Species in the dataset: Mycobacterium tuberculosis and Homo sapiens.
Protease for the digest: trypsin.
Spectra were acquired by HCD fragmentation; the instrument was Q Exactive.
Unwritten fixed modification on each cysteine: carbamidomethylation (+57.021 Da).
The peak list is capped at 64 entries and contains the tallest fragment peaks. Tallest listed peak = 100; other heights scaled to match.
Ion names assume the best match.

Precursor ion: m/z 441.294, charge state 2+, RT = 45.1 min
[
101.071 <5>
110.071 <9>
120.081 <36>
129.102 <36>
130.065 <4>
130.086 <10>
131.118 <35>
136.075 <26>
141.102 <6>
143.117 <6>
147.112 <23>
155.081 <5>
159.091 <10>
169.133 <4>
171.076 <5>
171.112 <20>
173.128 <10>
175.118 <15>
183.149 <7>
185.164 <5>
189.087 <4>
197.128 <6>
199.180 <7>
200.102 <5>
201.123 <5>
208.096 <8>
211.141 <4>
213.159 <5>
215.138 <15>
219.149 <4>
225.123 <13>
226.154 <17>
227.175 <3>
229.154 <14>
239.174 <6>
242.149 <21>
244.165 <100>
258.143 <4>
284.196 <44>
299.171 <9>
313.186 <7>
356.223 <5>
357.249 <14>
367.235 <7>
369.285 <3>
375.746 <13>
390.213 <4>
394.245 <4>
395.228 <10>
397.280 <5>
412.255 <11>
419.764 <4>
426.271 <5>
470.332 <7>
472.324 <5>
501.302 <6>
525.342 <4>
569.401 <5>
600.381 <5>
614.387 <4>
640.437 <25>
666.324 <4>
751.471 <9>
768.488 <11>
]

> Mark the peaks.
129.102 [y1-H2O], 130.086 [y1-NH3], 147.112 [y1], 226.154 [y2-H2O], 242.149 [b3], 244.165 [y2], 284.196 [internal IAV], 313.186 [internal AGIA], 357.249 [y3], 397.280 [internal IAVL], 426.271 [b5], 525.342 [b6], 640.437 [y6], 751.471 [y8-NH3]

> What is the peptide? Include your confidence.
1. LAGIAVLPK [0.90]
2. LAGAIVLPK [0.05]

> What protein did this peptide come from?
GmrSD restriction endonucleases C-terminal domain-containing protein (CAB90_03330, A0A2I7WB65, Mycobacterium tuberculosis), residues 51 to 59 (not unique: other genes encoding it, 3).